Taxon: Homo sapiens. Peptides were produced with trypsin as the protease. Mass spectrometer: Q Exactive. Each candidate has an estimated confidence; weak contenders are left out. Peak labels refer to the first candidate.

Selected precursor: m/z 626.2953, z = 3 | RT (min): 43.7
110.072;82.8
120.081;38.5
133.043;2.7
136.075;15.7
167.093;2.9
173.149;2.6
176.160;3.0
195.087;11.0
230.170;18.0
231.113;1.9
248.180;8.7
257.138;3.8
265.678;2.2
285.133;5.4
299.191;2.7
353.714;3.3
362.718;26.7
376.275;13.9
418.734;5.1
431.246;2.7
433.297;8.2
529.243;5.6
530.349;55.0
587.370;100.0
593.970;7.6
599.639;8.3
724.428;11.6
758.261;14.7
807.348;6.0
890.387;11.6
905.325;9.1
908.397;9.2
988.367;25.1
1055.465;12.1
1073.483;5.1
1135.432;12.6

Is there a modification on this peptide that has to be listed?
Yes, specifically a TMT 6/10/11-plex tag on the N-terminus, phosphorylation on S1 and a TMT 6/10/11-plex tag on K12.

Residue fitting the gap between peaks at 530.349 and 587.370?
The peaks are 57.021 apart, matching glycine (G) with residue mass 57.021.

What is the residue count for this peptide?
Residues: 12.

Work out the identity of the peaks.
376.275	y1 +K(+229.16)
433.297	y2 +G
530.349	y3 +P
265.678	y3^2+
587.370	y4 +G
724.428	y5 +H
362.718	y5^2+
758.261	b4
905.325	b5 +F
529.243	b3-98
807.348	b5-98
908.397	b6-98
988.367	b6-18
1055.465	b7-98
1135.432	b7-18
167.093	int. HG-28
195.087	int. HG
257.138	int. FH-28
285.133	int. FH
110.072	immonium H
120.081	immonium F
230.170	tag ion

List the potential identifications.
(+229.16)-S(+79.97)DDMFTFHGPGK(+229.16) (99%)